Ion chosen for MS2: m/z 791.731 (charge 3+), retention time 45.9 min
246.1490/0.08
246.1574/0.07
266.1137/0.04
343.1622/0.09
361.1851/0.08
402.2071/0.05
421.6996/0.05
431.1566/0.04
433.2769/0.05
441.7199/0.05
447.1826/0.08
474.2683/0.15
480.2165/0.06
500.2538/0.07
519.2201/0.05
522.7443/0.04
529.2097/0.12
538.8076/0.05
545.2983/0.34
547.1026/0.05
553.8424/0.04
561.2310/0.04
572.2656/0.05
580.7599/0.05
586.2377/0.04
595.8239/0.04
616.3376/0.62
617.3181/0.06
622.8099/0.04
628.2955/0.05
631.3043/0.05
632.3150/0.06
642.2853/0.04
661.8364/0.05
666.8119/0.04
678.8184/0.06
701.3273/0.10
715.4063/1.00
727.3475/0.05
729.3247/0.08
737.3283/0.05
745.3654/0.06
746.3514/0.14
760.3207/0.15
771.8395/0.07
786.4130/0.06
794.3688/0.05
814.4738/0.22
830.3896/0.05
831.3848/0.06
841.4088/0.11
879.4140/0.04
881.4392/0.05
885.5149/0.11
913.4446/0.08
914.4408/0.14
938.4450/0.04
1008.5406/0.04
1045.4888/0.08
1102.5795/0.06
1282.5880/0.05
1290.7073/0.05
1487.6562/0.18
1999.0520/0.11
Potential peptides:
- ESVMLANPAMDITDAVVAALDAR, good
- EAVM[+15.9949]LANPAMDITDAVVAALDAR, speculative
More than one peptide fits the precursor and some of the fragments.
Modified residues: none
Molecular formula: C100H169N27O35S2
Theoretical neutral mass: 2372.1716 Da
Neutral mass: 2372.171 Da
Order not shown by the fragments: E1-M4, L5-A6, P8-A9, M10-D14, A22-R23
Peak labels, taking the likeliest candidate:
246.16 → y2
361.19 → y3
447.18 → b4
474.27 → y4
545.30 → y5
616.34 → y6
631.30 → b6
715.41 → y7
727.35 → b7-H2O
745.37 → b7
814.47 → y8
885.51 → y9
913.44 → b9

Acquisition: Source species: Caulobacter vibrioides NA1000. Sample conditions: strain: NA1000; material: whole cells. Proteolysis: trypsin. MS instrument: timsTOF Pro.